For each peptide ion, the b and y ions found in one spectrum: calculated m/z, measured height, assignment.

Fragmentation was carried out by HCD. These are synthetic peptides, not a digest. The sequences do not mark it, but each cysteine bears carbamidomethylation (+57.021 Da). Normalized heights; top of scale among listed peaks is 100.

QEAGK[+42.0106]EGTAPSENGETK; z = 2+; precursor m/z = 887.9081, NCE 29
  248.160[9] y2
  258.108[17] b2
  329.146[12] b3
  386.167[20] b4
  434.225[10] y4
  548.267[10] y5
  556.273[8] b5
  677.310[3] y6
  685.315[3] b6
  759.358[2] y15²⁺
  764.342[4] y7
  843.384[8] b8
  861.395[100] y8
  914.421[8] b9
  932.432[29] y9
  1033.480[14] y10
  1090.501[53] y11
  1219.544[36] y12
  1389.649[4] y13
  1446.671[8] y14
  1517.708[9] y15

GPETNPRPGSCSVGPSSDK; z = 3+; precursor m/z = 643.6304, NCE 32
  147.113[5] y1
  155.081[30] b2
  262.140[4] y2
  284.124[15] b3
  349.172[4] y3
  385.172[5] b4
  499.215[3] b5
  533.257[8] y5
  589.261[4] y12²⁺
  590.278[22] y6
  667.312[4] y13²⁺
  689.346[4] y7
  715.838[100] y14²⁺
  752.369[2] b7
  772.860[36] y15²⁺
  776.378[5] y8
  823.384[60] y16²⁺
  887.905[34] y17²⁺
  936.409[2] y9
  1177.515[6] y12

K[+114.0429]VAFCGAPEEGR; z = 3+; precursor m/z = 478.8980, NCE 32
  175.119[4] y1
  232.140[8] y2
  294.143[40] y5²⁺
  342.214[2] b2
  361.183[14] y3
  413.251[7] b3
  490.226[17] y4
  560.319[6] b4
  587.278[100] y5
  658.315[3] y6
  715.337[8] y7
  720.350[1] b5
  777.371[23] b6
  848.408[3] b7

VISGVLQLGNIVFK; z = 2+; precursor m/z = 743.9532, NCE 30
  147.113[22] y1
  213.160[56] b2
  294.181[33] y2
  300.192[13] b3
  357.213[49] b4
  393.250[26] y3
  456.282[38] b5
  506.334[10] y4
  516.316[8] y9²⁺
  569.366[13] b6
  620.377[9] y5
  677.398[80] y6
  697.424[9] b7
  790.482[64] y7
  810.508[13] b8
  918.541[60] y8
  981.573[8] b10
  1031.625[100] y9
  1094.657[7] b11
  1130.693[11] y10
  1187.715[18] y11
  1274.747[77] y12

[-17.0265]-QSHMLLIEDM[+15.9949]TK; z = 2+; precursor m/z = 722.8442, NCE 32
  147.113[8] y1
  248.160[10] y2
  336.130[100] b3
  395.196[12] y3
  467.171[72] b4
  510.223[11] y4
  580.255[55] b5
  623.812[4] y10²⁺
  639.265[17] y5
  693.339[29] b6
  752.349[21] y6
  806.423[6] b7
  865.434[21] y7
  935.466[3] b8
  978.518[14] y8
  1050.492[4] b9
  1109.558[6] y9

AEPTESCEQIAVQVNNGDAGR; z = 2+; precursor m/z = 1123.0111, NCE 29
  232.140[8] y2
  303.178[18] y3
  475.226[7] y5
  589.269[16] y6
  703.312[49] y7
  802.380[31] y8
  904.335[8] b8
  930.439[84] y9
  1022.971[61] y19²⁺
  1029.507[52] y10
  1032.394[17] b9
  1100.544[100] y11
  1145.478[21] b10
  1213.628[30] y12
  1216.515[11] b11
  1315.583[6] b12
  1341.687[20] y13
  1470.729[6] y14
  1630.760[7] y15
  1717.792[17] y16

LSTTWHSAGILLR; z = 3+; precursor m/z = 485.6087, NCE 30
  175.119[28] y1
  201.123[38] b2
  288.203[6] y2
  401.287[10] y3
  433.764[37] y8²⁺
  526.804[29] y9²⁺
  571.393[22] y5
  577.327[24] y10²⁺
  627.851[52] y11²⁺
  642.430[25] y6
  671.367[100] y12²⁺
  729.462[69] y7
  866.521[46] y8
  1052.600[13] y9

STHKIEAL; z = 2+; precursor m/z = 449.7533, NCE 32
  132.102[100] y1
  189.087[26] b2
  203.139[55] y2
  284.166[5] b5²⁺
  326.146[35] b3
  332.182[3] y3
  348.687[16] b6²⁺
  355.713[69] y6²⁺
  384.206[27] b7²⁺
  406.237[26] y7²⁺
  454.241[38] b4
  567.325[35] b5
  573.361[35] y5
  696.367[44] b6
  710.420[45] y6
  767.405[28] b7

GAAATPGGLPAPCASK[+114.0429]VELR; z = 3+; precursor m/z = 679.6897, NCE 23
  129.066[1] b2
  200.103[5] b3
  271.140[5] b4
  288.203[1] y2
  372.188[19] b5
  587.306[10] y9²⁺
  671.351[12] y11²⁺
  696.367[1] b9
  756.404[1] y13²⁺
  784.914[3] y14²⁺
  833.441[100] y15²⁺
  883.965[17] y16²⁺
  916.521[1] y7
  919.483[3] y17²⁺
  955.002[1] y18²⁺
  1173.604[4] y9
  1341.694[4] y11